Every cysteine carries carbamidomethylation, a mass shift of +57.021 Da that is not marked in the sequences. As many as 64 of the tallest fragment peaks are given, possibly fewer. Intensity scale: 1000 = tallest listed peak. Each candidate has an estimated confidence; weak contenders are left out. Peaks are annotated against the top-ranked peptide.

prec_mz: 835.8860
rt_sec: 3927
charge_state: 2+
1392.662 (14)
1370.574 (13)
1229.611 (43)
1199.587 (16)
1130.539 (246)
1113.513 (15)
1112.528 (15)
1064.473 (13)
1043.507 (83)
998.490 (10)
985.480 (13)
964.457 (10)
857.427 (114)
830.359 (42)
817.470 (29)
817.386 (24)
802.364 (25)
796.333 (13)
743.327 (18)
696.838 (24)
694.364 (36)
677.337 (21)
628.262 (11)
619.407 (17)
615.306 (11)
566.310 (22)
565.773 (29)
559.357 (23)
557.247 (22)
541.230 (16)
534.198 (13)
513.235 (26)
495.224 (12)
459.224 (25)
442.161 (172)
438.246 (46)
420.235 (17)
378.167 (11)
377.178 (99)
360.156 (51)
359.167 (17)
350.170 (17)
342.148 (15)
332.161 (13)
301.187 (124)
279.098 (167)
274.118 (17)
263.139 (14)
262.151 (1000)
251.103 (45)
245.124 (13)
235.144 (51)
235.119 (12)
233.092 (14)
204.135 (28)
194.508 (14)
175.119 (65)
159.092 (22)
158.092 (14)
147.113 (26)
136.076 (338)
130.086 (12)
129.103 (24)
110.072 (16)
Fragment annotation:
147.113 → y1
204.135 → y2
301.187 → y3
438.246 → y4
566.310 → y5
694.364 → y6
857.427 → y7
1043.507 → y8
1130.539 → y9
565.773 → y9^2+
1229.611 → y10
615.306 → y10^2+
1392.662 → y11
696.838 → y11^2+
279.098 → b2
442.161 → b3
541.230 → b4
628.262 → b5
1370.574 → b10
129.103 → y1-H2O
130.086 → y1-NH3
420.235 → y4-H2O
677.337 → y6-NH3
1112.528 → y9-H2O
1113.513 → y9-NH3
796.333 → b6-H2O
251.103 → a2
513.235 → a4
235.119 → int. HP
235.144 → int. YV-CO
263.139 → int. YV
274.118 → int. SW
332.161 → int. YVS-H2O
350.170 → int. YVS
378.167 → int. N[+0.9840]YV
557.247 → int. YQQH
110.072 → imm(H)
136.076 → imm(Y)
159.092 → imm(W)
Proposed peptides:
1) YN[+0.9840]YVSWYQQHPGK: 0.99
Modified residues: deamidation on N2
Precursor mass error: +3.0 ppm
Backbone bonds with an ion: 11 of 12
Measured neutral mass: 1669.757 Da

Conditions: Species sampled: Homo sapiens. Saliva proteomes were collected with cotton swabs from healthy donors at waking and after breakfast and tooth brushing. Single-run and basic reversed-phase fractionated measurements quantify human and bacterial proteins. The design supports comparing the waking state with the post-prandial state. Conditions of this sample: material: saliva; clinical group: healthy; fraction: 2. Note that fragmentation was by HCD.